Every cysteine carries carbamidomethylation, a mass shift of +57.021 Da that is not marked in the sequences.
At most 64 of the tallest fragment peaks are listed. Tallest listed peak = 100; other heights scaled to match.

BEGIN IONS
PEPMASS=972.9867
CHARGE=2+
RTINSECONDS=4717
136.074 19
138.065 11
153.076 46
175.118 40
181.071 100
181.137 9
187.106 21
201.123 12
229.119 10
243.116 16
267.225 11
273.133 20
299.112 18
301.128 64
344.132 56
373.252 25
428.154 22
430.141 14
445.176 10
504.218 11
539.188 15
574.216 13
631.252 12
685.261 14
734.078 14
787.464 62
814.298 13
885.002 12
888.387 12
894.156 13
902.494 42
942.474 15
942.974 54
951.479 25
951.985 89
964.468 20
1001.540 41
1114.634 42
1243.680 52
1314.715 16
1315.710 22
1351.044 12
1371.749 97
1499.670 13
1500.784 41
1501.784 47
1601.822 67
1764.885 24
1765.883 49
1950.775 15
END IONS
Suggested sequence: [Carbamyl]-HYTEGAELVDSVLDVVR, very strong
Formula: C84H133N23O30 | Monoisotopic mass: 1943.9589 Da | Bond coverage: 12 of 16 | Residues whose order the peaks leave open: S11-D14
Peak labels: 181.07 -> b1; 1371.75 -> y13; 1601.82 -> y15; 787.46 -> y7; 344.13 -> b2; 1243.68 -> y11; 1765.88 -> y16+i; 1501.78 -> y14+i; 153.08 -> a1; 902.49 -> y8; 1114.63 -> y10; 1001.54 -> y9; 1500.78 -> y14; 175.12 -> y1; 373.25 -> y3; 1764.89 -> y16; 1315.71 -> y12+i; 187.11 -> int SV; 964.47 -> p-NH3²⁺; 136.07 -> immonium Y; 1314.72 -> y12; 574.22 -> b4; 631.25 -> b5; 201.12 -> int LD-CO; 229.12 -> int LD; 445.18 -> b3

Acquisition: The sample was sourced from Homo sapiens. Experimental condition: strain: HCA2-hTert; material: primary fibroblasts; genotype: wild type; treatment: heavy SILAC labeling (13C6 Arg, 13C6 Lys); time: 4 days of labeling; medium: SILAC MEM with 15% dialyzed FBS; setting: confluent quiescent culture; fraction: 3. Fragment ions were generated by HCD.